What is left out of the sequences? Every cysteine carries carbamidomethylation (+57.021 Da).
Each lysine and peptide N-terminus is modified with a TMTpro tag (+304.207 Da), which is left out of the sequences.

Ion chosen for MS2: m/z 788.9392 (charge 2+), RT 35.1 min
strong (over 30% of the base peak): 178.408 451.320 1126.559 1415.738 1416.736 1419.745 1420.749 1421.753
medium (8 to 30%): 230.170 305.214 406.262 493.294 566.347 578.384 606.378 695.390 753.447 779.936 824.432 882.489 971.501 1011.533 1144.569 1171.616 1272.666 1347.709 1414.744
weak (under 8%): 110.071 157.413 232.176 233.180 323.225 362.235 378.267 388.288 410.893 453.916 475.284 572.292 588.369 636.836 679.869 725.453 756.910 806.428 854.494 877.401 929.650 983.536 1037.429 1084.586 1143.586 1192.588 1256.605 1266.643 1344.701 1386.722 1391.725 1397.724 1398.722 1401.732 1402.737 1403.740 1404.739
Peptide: TSLFEEDK
Match confidence: confident
Also possible: n/a
Mods: only the fixed ones; Molecular formula: C58[13C]14H115N11[15N]4O23; Calculated mass: 1575.8641 Da; Precursor mass error: -0.2 ppm; Matched intensity: 40%; Bonds covered: 7 of 7; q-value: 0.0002; Taxon: Homo sapiens; Order taken from the database: none
Fragment matches:
y(1): 451.320
y(2): 566.347
y(3): 695.390
y(4): 824.432
y(5): 971.501
y(6): 1084.586
y(7): 1171.616
b(1): 406.262
b(2): 493.294
b(3): 606.378
b(4): 753.447
b(5): 882.489
b(6): 1011.533
b(7): 1126.559
y(4)-H2O: 806.428
b(2)-H2O: 475.284
b(3)-H2O: 588.369
a(1): 378.267
a(3): 578.384
a(4): 725.453
a(5): 854.494
a(6): 983.536
prec-H2O(2+): 779.936
whole tag: 305.214

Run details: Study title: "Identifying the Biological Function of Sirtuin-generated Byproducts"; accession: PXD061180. Organism of origin: Homo sapiens. Conditions of this sample: strain: HCT116; material: cell lysate; extract: soluble fraction after 48-58 °C heat gradient; multiplexed treatments: water control, O-acetyl-ADP-ribose, ADP-ribose, nicotinamide, NAD, AMP (1 mM each). Proteolysis: trypsin. The instrument was Orbitrap Fusion Lumos, and the fragmentation method was HCD.